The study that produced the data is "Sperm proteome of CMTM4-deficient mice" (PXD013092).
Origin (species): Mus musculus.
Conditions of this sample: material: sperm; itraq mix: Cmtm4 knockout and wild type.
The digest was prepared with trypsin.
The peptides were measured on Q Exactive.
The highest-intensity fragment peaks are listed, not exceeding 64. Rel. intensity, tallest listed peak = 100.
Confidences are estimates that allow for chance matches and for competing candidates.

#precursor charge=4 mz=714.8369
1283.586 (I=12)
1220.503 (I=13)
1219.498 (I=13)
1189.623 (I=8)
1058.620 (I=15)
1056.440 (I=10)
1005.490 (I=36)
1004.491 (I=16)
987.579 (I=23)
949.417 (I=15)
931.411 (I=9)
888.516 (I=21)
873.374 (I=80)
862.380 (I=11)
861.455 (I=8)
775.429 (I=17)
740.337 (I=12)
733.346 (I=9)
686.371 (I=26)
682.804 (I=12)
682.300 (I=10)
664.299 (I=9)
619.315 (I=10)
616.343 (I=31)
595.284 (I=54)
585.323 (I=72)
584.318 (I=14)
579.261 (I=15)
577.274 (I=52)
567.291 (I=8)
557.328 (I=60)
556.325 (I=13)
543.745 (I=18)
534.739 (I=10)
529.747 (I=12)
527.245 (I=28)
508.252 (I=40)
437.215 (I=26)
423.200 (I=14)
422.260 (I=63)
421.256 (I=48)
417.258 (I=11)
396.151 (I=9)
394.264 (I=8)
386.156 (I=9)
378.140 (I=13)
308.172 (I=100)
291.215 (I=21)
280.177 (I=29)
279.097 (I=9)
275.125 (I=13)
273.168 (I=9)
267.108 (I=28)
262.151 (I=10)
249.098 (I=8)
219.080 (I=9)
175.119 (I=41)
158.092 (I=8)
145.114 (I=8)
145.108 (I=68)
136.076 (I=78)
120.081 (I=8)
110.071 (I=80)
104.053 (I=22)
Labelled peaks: 527.25 = y4 | 664.30 = y5 | 308.17 = b1 | 437.22 = b2 | 508.25 = b3 | 595.28 = b4 | 873.37 = b6 | 577.27 = b4-H2O | 740.34 = b5-H2O | 280.18 = a1 | 567.29 = a4 | 378.14 = int(HEE-H2O) | 396.15 = int(HEE) | 417.26 = int(SGK[iTRAQ4plex]) | 104.05 = immonium M | 110.07 = immonium H | 136.08 = immonium Y | 145.11 = intact tag
Top hit: [iTRAQ4plex]-YEASYDMSDSGK[iTRAQ4plex]LESLQHHEEL
Assignment confidence: 90%
Molecular formula: C117[13C]6H186N30[15N]2O44S
Bonds covered: 7 of 21
Taxon: Mus musculus
Residues the ladder does not order: Y5-D6, M7-Q17, H19-L22